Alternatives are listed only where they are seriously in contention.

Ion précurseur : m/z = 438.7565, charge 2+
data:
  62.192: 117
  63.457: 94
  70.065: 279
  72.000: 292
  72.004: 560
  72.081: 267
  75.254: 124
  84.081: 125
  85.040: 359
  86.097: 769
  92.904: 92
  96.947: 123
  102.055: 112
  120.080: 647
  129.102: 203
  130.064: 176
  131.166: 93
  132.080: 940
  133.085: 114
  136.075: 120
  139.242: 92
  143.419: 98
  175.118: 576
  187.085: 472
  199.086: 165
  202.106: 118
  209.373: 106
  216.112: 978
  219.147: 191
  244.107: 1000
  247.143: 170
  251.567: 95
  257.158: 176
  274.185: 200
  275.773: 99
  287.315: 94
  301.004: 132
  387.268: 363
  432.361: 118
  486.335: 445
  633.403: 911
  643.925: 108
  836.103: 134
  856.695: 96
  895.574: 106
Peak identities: y1 +R at 175.118, y2 +V at 274.185, y3 +L at 387.268, y4 +V at 486.335, y5 +F at 633.403, b2 +GW at 244.107, y2-NH3 at 257.158, a2 at 216.112, internal-FV-CO at 219.147, internal-FV at 247.143, imm(V) at 72.081, imm(L/I) at 86.097, imm(F) at 120.080
Proposed sequence: GWFVLVR
Assignment confidence: confident, 99%
PTMs: none | Formula: C44H65N11O8 | Theoretical neutral mass: 875.5018 Da | Explained intensity: 53% | Backbone bonds with an ion: 5 of 6 | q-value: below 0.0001

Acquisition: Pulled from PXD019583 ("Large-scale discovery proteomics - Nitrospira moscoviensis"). The sample is from Nitrospira moscoviensis. Recorded for this sample: run type: fraction series; strain: M-1; genome: NZ_CP011801.1; material: cells; medium: NOB mineral salts medium with nitrite; setting: membrane bioreactor, steady state; extract: soluble protein fraction, high pH reversed-phase fractionated; fraction: high pH fraction 8. Protein digestion was performed with trypsin. The mass spectrometer used for acquisition was Q Exactive.